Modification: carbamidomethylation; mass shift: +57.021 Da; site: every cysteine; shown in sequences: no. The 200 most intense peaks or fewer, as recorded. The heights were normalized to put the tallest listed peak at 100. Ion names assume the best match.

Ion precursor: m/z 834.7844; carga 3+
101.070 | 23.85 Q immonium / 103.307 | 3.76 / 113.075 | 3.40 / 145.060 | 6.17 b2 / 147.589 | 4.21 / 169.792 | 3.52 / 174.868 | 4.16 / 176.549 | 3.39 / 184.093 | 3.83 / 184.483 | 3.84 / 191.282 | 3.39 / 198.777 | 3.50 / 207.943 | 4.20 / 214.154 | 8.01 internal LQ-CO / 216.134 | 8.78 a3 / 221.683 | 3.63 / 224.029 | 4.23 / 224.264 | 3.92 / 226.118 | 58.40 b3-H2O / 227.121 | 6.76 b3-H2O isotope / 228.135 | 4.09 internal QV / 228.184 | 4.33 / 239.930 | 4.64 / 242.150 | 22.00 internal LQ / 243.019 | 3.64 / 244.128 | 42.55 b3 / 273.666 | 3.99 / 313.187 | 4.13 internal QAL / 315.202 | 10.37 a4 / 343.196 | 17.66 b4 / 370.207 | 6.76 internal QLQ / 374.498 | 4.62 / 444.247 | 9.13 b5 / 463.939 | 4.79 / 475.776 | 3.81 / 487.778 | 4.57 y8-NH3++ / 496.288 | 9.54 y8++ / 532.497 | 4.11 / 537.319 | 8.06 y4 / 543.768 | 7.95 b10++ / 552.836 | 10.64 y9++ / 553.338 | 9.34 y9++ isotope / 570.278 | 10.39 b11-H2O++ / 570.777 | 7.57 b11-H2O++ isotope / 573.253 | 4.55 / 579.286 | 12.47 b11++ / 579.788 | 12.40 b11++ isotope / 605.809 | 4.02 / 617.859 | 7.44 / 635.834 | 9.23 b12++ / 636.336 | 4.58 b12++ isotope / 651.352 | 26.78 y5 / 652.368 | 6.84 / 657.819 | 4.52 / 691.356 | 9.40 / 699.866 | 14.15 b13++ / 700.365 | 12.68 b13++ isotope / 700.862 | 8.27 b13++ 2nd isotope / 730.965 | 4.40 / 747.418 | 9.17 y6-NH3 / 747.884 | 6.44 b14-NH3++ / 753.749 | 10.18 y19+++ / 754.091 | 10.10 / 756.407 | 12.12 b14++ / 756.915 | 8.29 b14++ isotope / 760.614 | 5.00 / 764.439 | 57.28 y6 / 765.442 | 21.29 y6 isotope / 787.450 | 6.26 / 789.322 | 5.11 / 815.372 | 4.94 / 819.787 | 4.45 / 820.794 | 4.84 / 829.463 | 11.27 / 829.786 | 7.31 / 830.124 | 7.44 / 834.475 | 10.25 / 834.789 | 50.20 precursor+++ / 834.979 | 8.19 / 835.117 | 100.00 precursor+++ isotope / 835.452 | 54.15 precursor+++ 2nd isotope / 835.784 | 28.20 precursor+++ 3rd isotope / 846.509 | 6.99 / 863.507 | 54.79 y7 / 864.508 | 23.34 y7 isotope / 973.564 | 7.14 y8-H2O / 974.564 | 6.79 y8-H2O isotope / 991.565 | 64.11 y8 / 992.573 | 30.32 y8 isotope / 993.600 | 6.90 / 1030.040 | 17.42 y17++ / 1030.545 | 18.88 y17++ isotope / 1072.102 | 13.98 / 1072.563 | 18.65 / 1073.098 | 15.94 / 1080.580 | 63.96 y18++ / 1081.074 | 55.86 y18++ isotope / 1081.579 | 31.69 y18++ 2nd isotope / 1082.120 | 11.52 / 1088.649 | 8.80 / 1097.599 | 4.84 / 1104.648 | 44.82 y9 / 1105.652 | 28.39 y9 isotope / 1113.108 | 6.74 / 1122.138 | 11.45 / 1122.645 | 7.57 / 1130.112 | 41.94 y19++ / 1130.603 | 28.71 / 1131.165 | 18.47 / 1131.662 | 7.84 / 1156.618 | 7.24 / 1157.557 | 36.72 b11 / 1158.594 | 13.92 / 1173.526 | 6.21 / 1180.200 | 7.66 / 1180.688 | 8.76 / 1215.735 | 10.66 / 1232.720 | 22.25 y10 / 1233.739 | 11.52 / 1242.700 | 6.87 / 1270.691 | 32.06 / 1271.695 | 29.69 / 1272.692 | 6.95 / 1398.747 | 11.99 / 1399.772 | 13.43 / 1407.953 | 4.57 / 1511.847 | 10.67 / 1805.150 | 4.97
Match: GSVVTNERDQALQLQVLNSRFK [near certain]
Elemental formula: C107H180N34O35 | Calculated mass: 2501.3350 Da | Species: Homo sapiens | Observed mass: 2501.331 Da

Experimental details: Organism of origin: Homo sapiens. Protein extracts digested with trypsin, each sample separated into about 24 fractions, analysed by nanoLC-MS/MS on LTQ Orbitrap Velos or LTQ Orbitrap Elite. Protein digestion was performed with trypsin. Fragmentation mode: HCD.